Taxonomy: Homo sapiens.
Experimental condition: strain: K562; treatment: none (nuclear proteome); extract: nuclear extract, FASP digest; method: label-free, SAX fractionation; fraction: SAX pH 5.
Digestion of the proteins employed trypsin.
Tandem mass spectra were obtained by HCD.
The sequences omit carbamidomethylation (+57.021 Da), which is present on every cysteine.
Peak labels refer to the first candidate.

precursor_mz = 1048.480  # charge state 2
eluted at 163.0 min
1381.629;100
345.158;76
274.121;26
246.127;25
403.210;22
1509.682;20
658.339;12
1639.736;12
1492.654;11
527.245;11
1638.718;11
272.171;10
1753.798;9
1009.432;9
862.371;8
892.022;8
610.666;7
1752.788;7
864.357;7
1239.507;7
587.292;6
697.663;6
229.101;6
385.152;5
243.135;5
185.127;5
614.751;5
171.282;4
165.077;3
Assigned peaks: 272.171 y2; 403.210 y3; 862.371 y7; 1009.432 y8; 1381.629 y11; 1509.682 y12; 1638.718 y13; 274.121 b2; 345.158 b3; 587.292 b5; 1492.654 y12-17; 246.127 a2; 185.127 LA internal; 229.101 MP internal; 243.135 LE internal
Top hit: CLALEQPFQFSQEDMPR
How sure: 0.99
Lower-ranked matches: none
PTMs: only the fixed ones; Monoisotopic mass: 2094.9503 Da; Intensity explained: 77%; Bonds covered: 9 of 16; Protein match: Sentrin-specific protease 5 (SENP5, Q96HI0); Position in protein: 723-739; Organism: Homo sapiens; Precursor neutral mass: 2094.945 Da